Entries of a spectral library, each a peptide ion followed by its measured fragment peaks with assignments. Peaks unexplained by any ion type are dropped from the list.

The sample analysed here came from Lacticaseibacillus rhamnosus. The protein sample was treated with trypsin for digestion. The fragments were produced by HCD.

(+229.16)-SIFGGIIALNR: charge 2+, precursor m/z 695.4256
(112.087) 9 immonium R-NH3 | (175.119) 81 y1 | (230.170) 68 intact tag | (272.136) 38 y2-NH3 | (289.207) 15 a1 | (317.203) 90 b1
(385.222) 13 y3-NH3 | (402.292) 20 a2 | (430.287) 37 b2 | (577.357) 31 b3 | (586.368) 10 y5 | (634.381) 10 b4
(686.420) 32 precursor-H2O^2+ | (686.917) 39 precursor-NH3^2+ | (691.400) 47 b5 | (756.471) 10 y7 | (776.489) 18 a6 | (804.484) 100 b6
(813.493) 47 y8 | (917.569) 59 b7 | (960.564) 73 y9 | (988.601) 54 b8 | (1073.643) 44 y10 | (1101.689) 20 b9
P(correct): 0.99

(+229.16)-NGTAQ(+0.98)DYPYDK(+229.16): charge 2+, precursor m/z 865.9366
(230.170) 74 intact tag | (316.219) 12 a1 | (344.214) 16 b1 | (376.276) 100 y1 | (502.281) 15 b3 | (545.327) 16 a4
(573.318) 17 b4 | (751.416) 57 y4 | (817.392) 78 b6 | (857.430) 41 precursor-NH3^2+ | (914.481) 49 y5 | (980.454) 34 b7
(1355.603) 25 b10
P(correct): 0.95